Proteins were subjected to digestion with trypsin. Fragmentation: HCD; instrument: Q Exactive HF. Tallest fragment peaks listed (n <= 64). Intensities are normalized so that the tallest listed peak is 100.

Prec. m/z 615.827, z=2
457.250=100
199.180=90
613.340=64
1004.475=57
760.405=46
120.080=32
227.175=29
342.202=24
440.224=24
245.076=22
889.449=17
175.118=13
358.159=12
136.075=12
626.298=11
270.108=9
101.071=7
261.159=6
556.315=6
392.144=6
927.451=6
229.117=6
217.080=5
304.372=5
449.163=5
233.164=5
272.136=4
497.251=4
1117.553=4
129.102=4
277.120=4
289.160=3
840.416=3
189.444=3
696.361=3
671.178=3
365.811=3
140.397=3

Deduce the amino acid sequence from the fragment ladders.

The uncharged mass of the precursor at m/z 615.827 (2+) is 1229.639 Da.

For the y series, read from the C-terminus and start from water plus a proton (19.018):
y1 175.118: +156.100 = R
y2 289.160: +114.042 = N
y4 457.250: +168.090 = a gap that could be A + P
y5 556.315: +99.065 = V
y6 613.340: +57.025 = G
y7 760.405: +147.065 = F
y8 889.449: +129.044 = E
y9 1004.475: +115.026 = D
y10 1117.553: +113.078 = L/I
Taking the last y ion from MH+ leaves 113.09 = L/I

b ladder from the N-terminus, baseline proton = 1.007:
b2 227.175: +226.168 = tentatively L/I + L/I
b3 342.202: +115.027 = D

Result: LLDEFGV[168.090]NR, incomplete where a mass is shown. L is written for L/I.

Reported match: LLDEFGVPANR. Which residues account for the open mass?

PA weighs 168.090, for the gap of 168.090.
The peptide's calculated mass is 1229.640 Da.

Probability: 0.99
Assigned peaks:
| m/z | ion |
|---|---|
| 175.118 | y1 +R |
| 289.160 | y2 +N |
| 457.250 | y4 +PA |
| 556.315 | y5 +V |
| 613.340 | y6 +G |
| 760.405 | y7 +F |
| 889.449 | y8 +E |
| 1004.475 | y9 +D |
| 1117.553 | y10 +L |
| 227.175 | b2 +LL |
| 342.202 | b3 +D |
| 272.136 | y2-NH3 |
| 440.224 | y4-NH3 |
| 199.180 | a2 |
| 217.080 | internal DE-CO |
| 229.117 | internal LD |
| 245.076 | internal DE |
| 358.159 | internal LDE |
| 392.144 | internal DEF |
| 449.163 | internal DEFG |
| 120.080 | immonium F |